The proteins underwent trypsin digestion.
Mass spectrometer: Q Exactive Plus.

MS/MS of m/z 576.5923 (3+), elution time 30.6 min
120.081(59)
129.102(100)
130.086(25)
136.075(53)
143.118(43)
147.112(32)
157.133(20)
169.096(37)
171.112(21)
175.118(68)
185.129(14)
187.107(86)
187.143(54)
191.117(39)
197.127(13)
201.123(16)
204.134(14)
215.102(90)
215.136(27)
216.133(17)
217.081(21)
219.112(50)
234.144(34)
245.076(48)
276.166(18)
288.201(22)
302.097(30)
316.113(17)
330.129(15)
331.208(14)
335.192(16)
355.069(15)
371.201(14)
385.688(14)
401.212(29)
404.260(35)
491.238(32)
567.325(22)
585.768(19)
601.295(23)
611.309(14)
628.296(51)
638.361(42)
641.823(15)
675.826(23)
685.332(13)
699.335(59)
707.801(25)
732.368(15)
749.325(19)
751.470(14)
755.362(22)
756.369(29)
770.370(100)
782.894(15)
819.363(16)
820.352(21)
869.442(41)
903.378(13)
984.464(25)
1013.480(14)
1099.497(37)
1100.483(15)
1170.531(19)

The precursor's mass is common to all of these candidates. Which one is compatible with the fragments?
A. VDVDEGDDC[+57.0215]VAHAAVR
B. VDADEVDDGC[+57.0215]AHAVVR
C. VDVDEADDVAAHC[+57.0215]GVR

C. Ion matches (b and y): 5 for A, 5 for B and 14 for C.

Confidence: very strong
Peak assignments: 175.118 (y(1)), 187.107 (a(2)), 215.102 (b(2)), 302.097 (int ADD), 316.113 (int DEA), 330.129 (int DVD), 331.208 (y(3)), 385.688 (y(7)++), 491.238 (y(4)), 585.768 (y(11)++), 628.296 (y(5)), 699.335 (y(6)), 707.801 (y(13)++), 770.370 (y(7)), 869.442 (y(8)), 984.464 (y(9)), 1099.497 (y(10)), 1170.531 (y(11))
Another precursor seems to contribute: KNAGPVAVTIETTRGDDGALTSK/4 at m/z 576.06, with 147.112 (y(1)), 234.144 (y(2)), 335.192 (y(3)), 371.201 (b(4)), 567.325 (b(6)), 638.361 (b(7))